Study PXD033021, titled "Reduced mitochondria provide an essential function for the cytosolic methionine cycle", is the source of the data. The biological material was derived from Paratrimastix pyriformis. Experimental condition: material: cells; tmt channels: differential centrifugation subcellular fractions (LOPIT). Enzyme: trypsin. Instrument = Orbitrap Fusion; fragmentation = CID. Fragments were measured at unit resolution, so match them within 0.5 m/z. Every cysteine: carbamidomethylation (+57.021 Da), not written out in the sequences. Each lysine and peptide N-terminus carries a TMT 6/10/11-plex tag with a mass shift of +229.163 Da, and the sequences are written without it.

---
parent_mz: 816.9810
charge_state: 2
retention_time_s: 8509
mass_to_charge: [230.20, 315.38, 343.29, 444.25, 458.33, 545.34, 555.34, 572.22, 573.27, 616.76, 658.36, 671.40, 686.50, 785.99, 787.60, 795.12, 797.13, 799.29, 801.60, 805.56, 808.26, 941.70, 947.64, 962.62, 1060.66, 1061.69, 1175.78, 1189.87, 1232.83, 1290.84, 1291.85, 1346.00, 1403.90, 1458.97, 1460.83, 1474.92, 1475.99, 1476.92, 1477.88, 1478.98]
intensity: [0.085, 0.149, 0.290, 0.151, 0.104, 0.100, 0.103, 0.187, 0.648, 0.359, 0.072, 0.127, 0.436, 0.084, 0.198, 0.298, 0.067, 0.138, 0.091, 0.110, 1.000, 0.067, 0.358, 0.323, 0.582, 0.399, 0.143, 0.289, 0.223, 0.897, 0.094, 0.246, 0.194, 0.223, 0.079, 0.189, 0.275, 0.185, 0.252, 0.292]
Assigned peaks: 458.33 y4, 572.22 y5 +N, 671.40 y6 +V, 947.64 y8 +EF, 1060.66 y9 +L, 1189.87 y10 +E, 1290.84 y11 +T, 343.29 b1 +L, 444.25 b2 +T, 573.27 b3 +E, 686.50 b4 +L, 962.62 b6 +EF, 1175.78 b8 +VN, 1232.83 b9 +G, 1346.00 b10 +I, 1458.97 b11 +I, 801.60 y7-17, 315.38 a1, 545.34 a3, 658.36 a4, 787.60 a5, 555.34 b3-18 or y5-17, 808.26 prec-18^2, 1291.85 y11 iso1
Match: LTELEFVNGIIR [99%]
PTMs: only the fixed ones | Molecular formula: C72[13C]4H126N17[15N]O21 | Precursor error: +1.5 ppm | Backbone bonds with an ion: 10 of 11 | Stretches of unproven order: E5-F6